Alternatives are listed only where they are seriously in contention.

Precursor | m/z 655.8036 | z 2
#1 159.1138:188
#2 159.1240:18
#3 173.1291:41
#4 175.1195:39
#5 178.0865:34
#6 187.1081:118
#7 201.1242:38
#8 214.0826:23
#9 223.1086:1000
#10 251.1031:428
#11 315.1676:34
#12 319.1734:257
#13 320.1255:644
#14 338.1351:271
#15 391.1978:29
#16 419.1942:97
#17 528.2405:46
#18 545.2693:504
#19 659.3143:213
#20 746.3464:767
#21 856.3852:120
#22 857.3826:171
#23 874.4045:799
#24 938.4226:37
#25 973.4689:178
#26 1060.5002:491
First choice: SYSVQSNPEGSR (0.99)
Modifications: none; Theoretical neutral mass: 1309.5899 Da; Share of listed intensity explained: 97%; Bond coverage: 8 of 11; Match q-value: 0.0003; Source protein: Multifunctional fusion protein (rbcS, A0A8F0WFD7); Observed mass: 1309.593 Da
Peak labels:
#1 159.1138:188 [int(SV-CO)]
#2 159.1240:18 [unknown]
#3 173.1291:41 [unknown]
#4 175.1195:39 [y1]
#5 178.0865:34 [unknown]
#6 187.1081:118 [int(SV)]
#7 201.1242:38 [unknown]
#8 214.0826:23 [unknown]
#9 223.1086:1000 [a2]
#10 251.1031:428 [b2]
#11 315.1676:34 [int(SVQ)]
#12 319.1734:257 [y3]
#13 320.1255:644 [b3-H2O]
#14 338.1351:271 [b3]
#15 391.1978:29 [unknown]
#16 419.1942:97 [b4-H2O]
#17 528.2405:46 [y5-NH3]
#18 545.2693:504 [y5]
#19 659.3143:213 [y6]
#20 746.3464:767 [y7]
#21 856.3852:120 [y8-H2O]
#22 857.3826:171 [y8-NH3]
#23 874.4045:799 [y8]
#24 938.4226:37 [unknown]
#25 973.4689:178 [y9]
#26 1060.5002:491 [y10]

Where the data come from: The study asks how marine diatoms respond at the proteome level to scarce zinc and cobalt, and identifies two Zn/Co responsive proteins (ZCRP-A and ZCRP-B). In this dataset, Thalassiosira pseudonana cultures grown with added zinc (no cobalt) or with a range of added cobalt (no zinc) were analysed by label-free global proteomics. The sample: organism: Thalassiosira pseudonana; strain: CCMP1335; material: whole cells; treatment: cobalt added (no zinc); time: log phase; medium: EDTA-buffered trace metal seawater medium. Cleaved with trypsin. Recorded on Q Exactive.